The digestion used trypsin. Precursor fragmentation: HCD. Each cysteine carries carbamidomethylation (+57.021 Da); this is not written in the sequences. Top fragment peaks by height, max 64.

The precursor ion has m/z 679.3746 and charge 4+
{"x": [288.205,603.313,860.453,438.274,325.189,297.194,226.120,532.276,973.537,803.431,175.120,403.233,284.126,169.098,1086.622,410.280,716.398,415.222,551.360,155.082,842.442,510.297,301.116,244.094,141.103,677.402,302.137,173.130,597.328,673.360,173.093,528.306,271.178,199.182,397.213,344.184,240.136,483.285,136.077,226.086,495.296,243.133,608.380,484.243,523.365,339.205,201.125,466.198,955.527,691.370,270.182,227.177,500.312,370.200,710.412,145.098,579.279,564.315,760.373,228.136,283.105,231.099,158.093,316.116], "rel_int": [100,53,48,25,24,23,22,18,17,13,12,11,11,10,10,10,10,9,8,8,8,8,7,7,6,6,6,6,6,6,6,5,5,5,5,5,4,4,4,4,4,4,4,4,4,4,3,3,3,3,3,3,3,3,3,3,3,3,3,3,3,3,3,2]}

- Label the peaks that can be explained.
  175.120  y(1)
288.205  y(2)
403.233  y(3)
532.276  y(4)
603.313  y(5)
716.398  y(6)
803.431  y(7)
860.453  y(8)
973.537  y(9)
1086.622  y(10)
173.093  b(2)
302.137  b(3)
415.222  b(4)
528.306  b(5)
691.370  b(6)
158.093  y(1)-NH3
271.178  y(2)-NH3
842.442  y(8)-H2O
955.527  y(9)-H2O
155.082  b(2)-H2O
284.126  b(3)-H2O
397.213  b(4)-H2O
510.297  b(5)-H2O
673.360  b(6)-H2O
145.098  a(2)
500.312  a(5)
141.103  int. PA-CO
169.098  int. PA
173.130  int. SL-CO
199.182  int. LL-CO
201.125  int. SL
226.086  int. NE-H2O
226.120  int. PAG
227.177  int. LL
228.136  int. LN
231.099  int. TE
244.094  int. NE
270.182  int. GVL
283.105  int. NEG-H2O
301.116  int. NEG
316.116  int. AED
325.189  int. PAGV
339.205  int. GLPA
344.184  int. TEL
438.274  int. PAGVL
551.360  int. PAGVLI
136.077  immonium Y

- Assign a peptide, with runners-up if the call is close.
  ATELLYSLNEGLPAGVLIGSLAEDLR - firm

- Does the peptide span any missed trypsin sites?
  Missed sites: 0.

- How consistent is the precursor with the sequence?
  We calculate m/z 679.3707, so the error is +5.7 ppm.

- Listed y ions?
  y1, y2, y3, y4, y5, y6, y7, y8, y9 and y10.

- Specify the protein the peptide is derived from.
  Protocadherin-20 (PCDH20, Q8N6Y1), residues 65 to 90.